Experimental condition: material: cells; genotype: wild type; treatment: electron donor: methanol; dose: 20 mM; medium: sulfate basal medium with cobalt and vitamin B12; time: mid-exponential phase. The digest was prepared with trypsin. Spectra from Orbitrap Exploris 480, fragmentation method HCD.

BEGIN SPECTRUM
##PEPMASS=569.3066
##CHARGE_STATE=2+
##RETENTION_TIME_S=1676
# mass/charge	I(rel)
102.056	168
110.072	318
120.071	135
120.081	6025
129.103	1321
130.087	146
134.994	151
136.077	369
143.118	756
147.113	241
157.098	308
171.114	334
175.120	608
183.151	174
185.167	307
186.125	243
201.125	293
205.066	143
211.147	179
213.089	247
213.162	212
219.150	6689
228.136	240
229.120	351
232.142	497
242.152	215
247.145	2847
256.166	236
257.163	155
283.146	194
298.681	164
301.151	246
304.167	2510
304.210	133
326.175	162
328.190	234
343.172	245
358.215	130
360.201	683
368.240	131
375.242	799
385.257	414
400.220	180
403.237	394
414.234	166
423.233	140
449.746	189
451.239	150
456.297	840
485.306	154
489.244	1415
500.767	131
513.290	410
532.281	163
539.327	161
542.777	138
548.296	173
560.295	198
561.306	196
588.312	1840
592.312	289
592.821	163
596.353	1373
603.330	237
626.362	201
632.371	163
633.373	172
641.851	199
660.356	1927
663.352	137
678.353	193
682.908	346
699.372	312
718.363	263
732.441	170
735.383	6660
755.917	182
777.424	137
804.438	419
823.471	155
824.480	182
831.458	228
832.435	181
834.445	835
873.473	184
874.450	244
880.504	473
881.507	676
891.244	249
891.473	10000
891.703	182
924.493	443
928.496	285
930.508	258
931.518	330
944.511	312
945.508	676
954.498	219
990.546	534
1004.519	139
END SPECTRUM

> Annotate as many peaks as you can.
102.056 [imm. E], 120.081 [imm. F], 129.103 [int VG-CO], 157.098 [int VG], 175.120 [y1], 201.125 [int VE-CO], 219.150 [a2], 229.120 [int VE], 232.142 [y2], 247.145 [b2], 256.166 [int VGV], 304.167 [b3], 343.172 [y3-NH3], 360.201 [y3], 375.242 [a4], 403.237 [b4], 489.244 [y4], 588.312 [y5], 735.383 [y6], 834.445 [y7], 874.450 [y8-NH3], 891.473 [y8], 990.546 [y9]

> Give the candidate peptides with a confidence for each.
FVGVFVEQGR, 99%
Apparently also in the isolation window: GKDIVFVGGGIGM[Oxidation]APLR (3+), giving 186.125 [b2], 301.151 [b3], 385.257 [y3], 414.234 [b4], 456.297 [y4], 603.330 [y5], 660.356 [y6], 930.508 [b10]